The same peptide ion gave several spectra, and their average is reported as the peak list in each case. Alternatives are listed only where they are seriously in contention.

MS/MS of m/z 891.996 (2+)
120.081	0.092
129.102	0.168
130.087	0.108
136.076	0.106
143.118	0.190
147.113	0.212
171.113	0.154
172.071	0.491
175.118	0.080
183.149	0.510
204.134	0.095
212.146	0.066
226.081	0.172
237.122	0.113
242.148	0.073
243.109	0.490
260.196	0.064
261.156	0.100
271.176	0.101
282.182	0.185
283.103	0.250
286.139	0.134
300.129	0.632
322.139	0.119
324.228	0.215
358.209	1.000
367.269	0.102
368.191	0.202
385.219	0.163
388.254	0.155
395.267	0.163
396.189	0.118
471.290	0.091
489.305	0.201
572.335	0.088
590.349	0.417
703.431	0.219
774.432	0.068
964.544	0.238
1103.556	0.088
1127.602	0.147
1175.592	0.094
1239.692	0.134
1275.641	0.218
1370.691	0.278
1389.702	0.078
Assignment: LAPLITADVDTTTLPGGK
Confidence: 99%
Could also be: none found
PTMs: none; Molecular formula: C79H135N19O27; Intensity explained: 36%; Bonds covered: 11 of 17; From protein: Flagellar hook-length control protein (fliK, P52614)
Identified fragments: 147.11 (y1), 204.13 (y2), 261.16 (y3), 358.21 (y4), 471.29 (y5), 572.34 (y6), 774.43 (y8), 1103.56 (y11), 1275.64 (y13), 282.18 (b3), 395.27 (b4), 129.10 (y1-H2O), 130.09 (y1-NH3), 1370.69 (y14-H2O), 367.27 (a4), 286.14 (internal-ADV), 324.23 (internal-PLI)

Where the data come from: Sample source (organism): Escherichia coli. Precursors were fragmented using HCD.